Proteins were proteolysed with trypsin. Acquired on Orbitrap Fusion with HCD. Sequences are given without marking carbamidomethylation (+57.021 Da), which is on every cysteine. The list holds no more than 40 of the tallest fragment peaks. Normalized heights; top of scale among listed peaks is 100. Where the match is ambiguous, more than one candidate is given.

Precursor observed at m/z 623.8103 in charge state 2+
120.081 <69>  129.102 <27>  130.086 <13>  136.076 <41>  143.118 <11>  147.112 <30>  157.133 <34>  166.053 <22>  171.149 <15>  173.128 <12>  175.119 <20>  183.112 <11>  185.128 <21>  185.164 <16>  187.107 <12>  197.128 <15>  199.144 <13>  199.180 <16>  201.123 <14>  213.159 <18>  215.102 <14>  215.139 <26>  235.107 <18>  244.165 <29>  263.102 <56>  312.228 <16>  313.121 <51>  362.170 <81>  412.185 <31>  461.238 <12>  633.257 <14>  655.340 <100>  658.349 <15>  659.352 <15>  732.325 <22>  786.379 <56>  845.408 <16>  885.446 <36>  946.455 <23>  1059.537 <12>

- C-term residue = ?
  It is lysine (K).

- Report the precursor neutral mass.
  1245.606 Da [(m/z − 1.00728) × 2].

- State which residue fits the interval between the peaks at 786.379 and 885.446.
  The residue mass of valine (V) is 99.068, which matches the gap of 99.067.

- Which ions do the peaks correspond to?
  147.112,y1 +K
244.165,y2 +P
655.340,y6
786.379,y7 +M
885.446,y8 +V
263.102,b2 +FD
362.170,b3 +V
461.238,b4 +V
129.102,y1-H2O
130.086,y1-NH3
235.107,a2
171.149,int(VV-CO)
187.107,int(DV-CO)
199.144,int(VV)
215.102,int(DV)
120.081,immonium F

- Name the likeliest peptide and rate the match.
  {"FDVVMPADQPK": "almost certain"}